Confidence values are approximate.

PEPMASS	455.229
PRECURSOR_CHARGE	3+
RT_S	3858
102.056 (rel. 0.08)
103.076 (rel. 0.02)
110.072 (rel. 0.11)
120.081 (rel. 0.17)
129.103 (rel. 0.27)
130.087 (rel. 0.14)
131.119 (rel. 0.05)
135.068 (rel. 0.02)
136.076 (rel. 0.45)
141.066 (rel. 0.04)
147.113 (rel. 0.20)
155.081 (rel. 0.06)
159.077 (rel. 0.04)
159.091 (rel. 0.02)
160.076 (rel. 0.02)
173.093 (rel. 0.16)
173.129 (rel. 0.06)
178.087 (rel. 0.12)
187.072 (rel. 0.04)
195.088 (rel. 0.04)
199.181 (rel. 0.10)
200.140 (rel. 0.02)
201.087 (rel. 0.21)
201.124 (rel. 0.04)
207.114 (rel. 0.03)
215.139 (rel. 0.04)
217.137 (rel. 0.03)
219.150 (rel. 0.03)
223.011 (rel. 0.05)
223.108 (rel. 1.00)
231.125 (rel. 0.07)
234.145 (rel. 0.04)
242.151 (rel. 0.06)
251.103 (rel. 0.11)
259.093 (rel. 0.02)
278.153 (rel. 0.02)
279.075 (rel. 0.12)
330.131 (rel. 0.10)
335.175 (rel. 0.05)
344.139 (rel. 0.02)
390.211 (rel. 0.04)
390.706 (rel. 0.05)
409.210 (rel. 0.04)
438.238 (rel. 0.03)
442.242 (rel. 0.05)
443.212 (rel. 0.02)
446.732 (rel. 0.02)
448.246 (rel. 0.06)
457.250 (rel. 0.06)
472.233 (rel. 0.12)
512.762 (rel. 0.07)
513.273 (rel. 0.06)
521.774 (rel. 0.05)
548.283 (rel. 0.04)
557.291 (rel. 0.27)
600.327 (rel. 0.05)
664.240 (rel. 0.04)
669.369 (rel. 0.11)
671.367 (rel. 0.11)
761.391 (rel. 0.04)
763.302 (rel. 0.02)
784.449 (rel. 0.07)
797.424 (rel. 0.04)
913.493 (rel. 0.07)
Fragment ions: y1 147.11; y2 278.15; y3 335.18; y4 472.23; y5 600.33; y6 671.37; y7 784.45; y8 913.49; y8^2 457.25; y9^2 521.77; y10^2 557.29; b2 251.10; y1-H2O 129.10; y1-NH3 130.09; y8-H2O^2 448.25; y9-H2O^2 512.76; y10-H2O^2 548.28; a2 223.11; int AE-CO 173.09; int HG 195.09; int AK 200.14; int AE 201.09; int EE 259.09; int AEE 330.13; int AEEL 443.21; imm E 102.06; imm H 110.07; imm Y 136.08
Peptide call: SYAEELAKHGMK (99%)
Cleavages seen: 10 of 11
Protein match: Very-long-chain 3-oxoacyl-CoA reductase (HSD17B12, Q53GQ0)

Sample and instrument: The sample comes from Homo sapiens. The sample: method: Q Exactive, LC-MS/MS. The peptides come from proteins digested with trypsin. Fragmentation method: HCD.